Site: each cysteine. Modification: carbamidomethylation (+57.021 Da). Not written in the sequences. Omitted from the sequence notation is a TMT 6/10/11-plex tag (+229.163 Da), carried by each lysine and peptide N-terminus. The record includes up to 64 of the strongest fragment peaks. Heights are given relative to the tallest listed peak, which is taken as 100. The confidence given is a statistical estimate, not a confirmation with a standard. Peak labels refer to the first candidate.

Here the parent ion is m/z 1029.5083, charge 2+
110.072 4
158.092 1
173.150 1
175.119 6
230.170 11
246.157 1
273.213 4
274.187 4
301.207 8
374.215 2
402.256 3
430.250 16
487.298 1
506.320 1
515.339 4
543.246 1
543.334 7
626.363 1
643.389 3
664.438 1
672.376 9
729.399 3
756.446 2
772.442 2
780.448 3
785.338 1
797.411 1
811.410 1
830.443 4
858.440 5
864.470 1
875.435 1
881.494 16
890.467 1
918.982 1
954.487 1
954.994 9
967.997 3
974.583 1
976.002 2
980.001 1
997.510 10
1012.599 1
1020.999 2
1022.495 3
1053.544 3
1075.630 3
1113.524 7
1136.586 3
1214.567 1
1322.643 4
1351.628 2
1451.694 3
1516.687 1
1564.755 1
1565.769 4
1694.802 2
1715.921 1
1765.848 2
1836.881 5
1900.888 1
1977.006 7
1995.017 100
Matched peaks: {"110.072": "imm(H)", "158.092": "y1-NH3", "175.119": "y1", "230.170": "cleaved tag", "246.157": "y2", "273.213": "a1", "301.207": "b1", "374.215": "y3", "402.256": "a2", "430.250": "b2", "487.298": "y4", "515.339": "a3", "543.334": "b3", "626.363": "y6-NH3", "643.389": "y6", "672.376": "b4", "729.399": "b5", "780.448": "y7", "830.443": "a6", "858.440": "b6", "864.470": "y8-NH3", "881.494": "y8", "997.510": "prec-CH4SO 2+", "1020.999": "prec-NH3 2+", "1053.544": "y10", "1113.524": "b9-CH4SO", "1136.586": "y11-CH4SO", "1214.567": "b10-CH4SO", "1322.643": "y13-CH4SO", "1351.628": "b11-CH4SO", "1451.694": "y14-CH4SO"}
Proposed peptides:
  AEIEGEM(+15.99)GDTHVGLQAR	99%
Modified residues: oxidation on M7 | Elemental formula: C82[13C]4H141N24[15N]O31S | Mass error: -1.5 ppm | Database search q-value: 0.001

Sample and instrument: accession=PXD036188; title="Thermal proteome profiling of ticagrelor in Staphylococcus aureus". Organism: Staphylococcus aureus. Recorded for this sample: tmt mix: ticagrelor doses and temperatures (2D thermal proteome profiling). Cleavage enzyme: trypsin. What were the spectra measured on? Q Exactive.